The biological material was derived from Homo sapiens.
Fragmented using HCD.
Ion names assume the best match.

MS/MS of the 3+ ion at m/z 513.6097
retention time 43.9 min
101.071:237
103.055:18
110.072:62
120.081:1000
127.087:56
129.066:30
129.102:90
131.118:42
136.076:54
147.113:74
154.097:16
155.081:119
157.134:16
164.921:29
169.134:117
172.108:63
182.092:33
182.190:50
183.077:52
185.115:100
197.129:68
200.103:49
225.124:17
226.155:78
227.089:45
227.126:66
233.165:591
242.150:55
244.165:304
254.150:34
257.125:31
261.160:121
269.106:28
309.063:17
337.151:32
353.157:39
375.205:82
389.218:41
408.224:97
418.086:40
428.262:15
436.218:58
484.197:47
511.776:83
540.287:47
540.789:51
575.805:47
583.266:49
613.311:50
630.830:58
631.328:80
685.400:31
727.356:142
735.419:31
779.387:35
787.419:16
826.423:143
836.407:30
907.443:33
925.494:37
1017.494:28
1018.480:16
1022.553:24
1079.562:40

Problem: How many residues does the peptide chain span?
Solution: Length: 14 residues.

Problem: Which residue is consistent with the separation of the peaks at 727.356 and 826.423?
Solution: The difference is 99.067, which corresponds to valine (V), residue mass 99.068.

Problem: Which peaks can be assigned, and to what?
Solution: y1 147.113, y2 244.165, y3 375.205, y5 613.311, y6 727.356, y7 826.423, y8 925.494, y9 1022.553, y9(2+) 511.776, y10 1079.562, y10(2+) 540.287, y11(2+) 575.805, b2 261.160, b3 389.218, y1-H2O 129.102, y2-H2O 226.155, y12-H2O(2+) 630.830, a2 233.165, internal-GP-CO 127.087, internal-AG 129.066, internal-GP 155.081, internal-PV-CO 169.134, internal-QA-CO 172.108, internal-PV 197.129, internal-QA 200.103, internal-LQ 242.150, internal-GPV 254.150, internal-QAG 257.125, internal-HM 269.106, internal-NTH 353.157, internal-NTHM 484.197, immonium Q 101.071, immonium H 110.072, immonium F 120.081, y10(2+) 13C 540.789, y12-H2O(2+) 13C 631.328

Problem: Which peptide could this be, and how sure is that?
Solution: FLQAGPVVNTHMPK
Confidence: 99%

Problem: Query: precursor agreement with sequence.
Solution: From the calculated m/z, 513.6098, an error of -0.2 ppm follows.

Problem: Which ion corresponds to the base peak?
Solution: At m/z 120.081 the ion is immonium F, which denotes the immonium ion of phenylalanine.

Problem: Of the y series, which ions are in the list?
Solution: y1, y2, y3, y5, y6, y7, y8, y9, y10 and y11.